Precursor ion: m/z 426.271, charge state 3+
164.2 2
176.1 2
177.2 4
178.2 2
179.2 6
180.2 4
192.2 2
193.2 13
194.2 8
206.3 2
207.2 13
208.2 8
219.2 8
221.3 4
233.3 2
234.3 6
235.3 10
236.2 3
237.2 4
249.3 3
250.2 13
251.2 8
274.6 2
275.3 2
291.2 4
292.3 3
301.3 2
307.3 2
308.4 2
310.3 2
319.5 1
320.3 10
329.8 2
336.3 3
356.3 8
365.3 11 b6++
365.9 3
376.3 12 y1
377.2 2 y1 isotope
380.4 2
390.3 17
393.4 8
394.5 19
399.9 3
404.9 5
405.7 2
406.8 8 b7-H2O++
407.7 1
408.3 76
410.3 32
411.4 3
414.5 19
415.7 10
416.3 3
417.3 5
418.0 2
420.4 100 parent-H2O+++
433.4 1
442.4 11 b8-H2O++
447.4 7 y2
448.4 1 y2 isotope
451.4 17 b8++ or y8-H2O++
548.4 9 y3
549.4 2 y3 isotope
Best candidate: K(tmt)AAGTATAK(tmt)
How sure: less likely, 15%
Not ruled out: (tmt)-KAAGTATAK(tmt) [less likely, 10%]

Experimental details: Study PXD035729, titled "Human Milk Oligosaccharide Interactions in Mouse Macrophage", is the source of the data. Taxon: Mus musculus. Conditions of this sample: strain: RAW 264.7; material: macrophage cells; extract: streptavidin enrichment of probe-crosslinked proteins. Protease: trypsin. Fragmentation was done with CID. The fragment scans are low resolution (about ±0.5 m/z).